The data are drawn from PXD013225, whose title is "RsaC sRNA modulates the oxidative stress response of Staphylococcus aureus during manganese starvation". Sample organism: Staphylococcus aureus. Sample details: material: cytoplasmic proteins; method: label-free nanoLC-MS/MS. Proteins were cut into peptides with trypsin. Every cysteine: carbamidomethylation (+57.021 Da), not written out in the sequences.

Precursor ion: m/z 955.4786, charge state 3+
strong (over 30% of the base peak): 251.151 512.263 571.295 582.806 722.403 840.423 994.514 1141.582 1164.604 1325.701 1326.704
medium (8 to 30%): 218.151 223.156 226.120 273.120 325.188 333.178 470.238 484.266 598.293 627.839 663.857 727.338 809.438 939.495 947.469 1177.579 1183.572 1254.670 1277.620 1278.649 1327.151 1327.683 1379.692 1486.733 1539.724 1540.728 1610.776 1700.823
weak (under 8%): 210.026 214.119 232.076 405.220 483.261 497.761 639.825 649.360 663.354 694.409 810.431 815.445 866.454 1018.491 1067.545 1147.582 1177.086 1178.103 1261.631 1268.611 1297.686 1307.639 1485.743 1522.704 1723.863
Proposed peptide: HLGGFPISGQFLACTNPQVIEQHDAK
Chance of being right: 0.99
Elemental formula: C127H194N36O38S
Monoisotopic mass: 2863.4075 Da
Mass error: +2.2 ppm
Matched intensity: 88%
Cleavages seen: 20 of 25
From protein: Probable malate:quinone oxidoreductase 2 (mqo2, P65424)
Position in protein: 262-287
Order not shown by the fragments: H1-L2, G3-F5, P6-I7, A25-K26
Interpreted peaks:
  218.151 y2
  223.156 a2
  226.120 PQ internal
  232.076 AC internal
  251.151 b2
  273.120 SGQ internal
  325.188 PQV internal
  333.178 y3
  405.220 b8^2+
  470.238 y4
  483.261 PISGQ internal
  484.266 a5
  497.761 b10^2+
  512.263 b5
  571.295 b11^2+
  582.806 y10^2+
  598.293 y5
  627.839 b12^2+
  639.825 y11^2+
  663.354 b13^2+
  663.857 b13^2+ isotope
  694.409 a7
  722.403 b7
  727.338 y6
  809.438 b8
  840.423 y7
  866.454 b9
  939.495 y8
  994.514 b10
  1067.545 y9
  1141.582 b11
  1147.582 y10-NH3
  1164.604 y10
  1177.086 y21^2+
  1177.579 y21^2+ isotope
  1254.670 b12
  1261.631 y11-NH3
  1278.649 y11
  1307.639 y24^2+
  1325.701 b13
  1326.704 b13 isotope
  1379.692 y12
  1485.743 b14
  1522.704 y13-NH3
  1539.724 y13
  1540.728 y13 isotope
  1610.776 y14
  1700.823 b16
  1723.863 y15